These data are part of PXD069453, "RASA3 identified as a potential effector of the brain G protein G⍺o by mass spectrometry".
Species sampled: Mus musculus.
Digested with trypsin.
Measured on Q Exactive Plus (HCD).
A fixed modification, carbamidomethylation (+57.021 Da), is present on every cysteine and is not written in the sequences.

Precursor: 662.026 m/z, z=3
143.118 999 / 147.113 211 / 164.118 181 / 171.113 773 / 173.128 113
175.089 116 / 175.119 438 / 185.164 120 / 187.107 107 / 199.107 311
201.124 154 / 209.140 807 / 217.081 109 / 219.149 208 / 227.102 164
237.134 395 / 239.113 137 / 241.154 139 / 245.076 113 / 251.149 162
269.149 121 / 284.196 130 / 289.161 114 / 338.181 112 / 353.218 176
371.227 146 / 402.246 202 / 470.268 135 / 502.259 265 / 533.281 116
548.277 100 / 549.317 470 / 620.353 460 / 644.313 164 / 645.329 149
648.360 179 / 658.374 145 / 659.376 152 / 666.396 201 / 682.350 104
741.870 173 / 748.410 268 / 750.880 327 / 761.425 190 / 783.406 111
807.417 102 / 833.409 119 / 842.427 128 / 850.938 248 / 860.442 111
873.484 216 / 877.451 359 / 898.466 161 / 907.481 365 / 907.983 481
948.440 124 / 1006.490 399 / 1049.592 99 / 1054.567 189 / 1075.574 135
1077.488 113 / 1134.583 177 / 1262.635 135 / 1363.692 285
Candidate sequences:
* AVLSLHTQKEEQAFLNR [99%]
PTMs: none | Formula: C87H142N26O27 | Share of listed intensity explained: 58% | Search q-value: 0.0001 | Species: Mus musculus
Peak assignments:
143.118 a2
171.113 b2
173.128 int(LS-CO)
175.119 y1
201.124 int(LS)
239.113 int(HT)
251.149 int(LH)
284.196 b3
289.161 y2
338.181 int(SLH)
353.218 b4-H2O
371.227 b4
402.246 y3
549.317 y4
620.353 y5
682.350 y11(2+)
741.870 y12-H2O(2+)
748.410 y6
750.880 y12(2+)
783.406 b14-NH3(2+)
807.417 y13(2+)
842.427 y14-NH3(2+)
850.938 y14(2+)
877.451 y7
898.466 y15-H2O(2+)
907.481 y15(2+)
907.983 y15(2+) iso1
1006.490 y8
1134.583 y9
1262.635 y10
1363.692 y11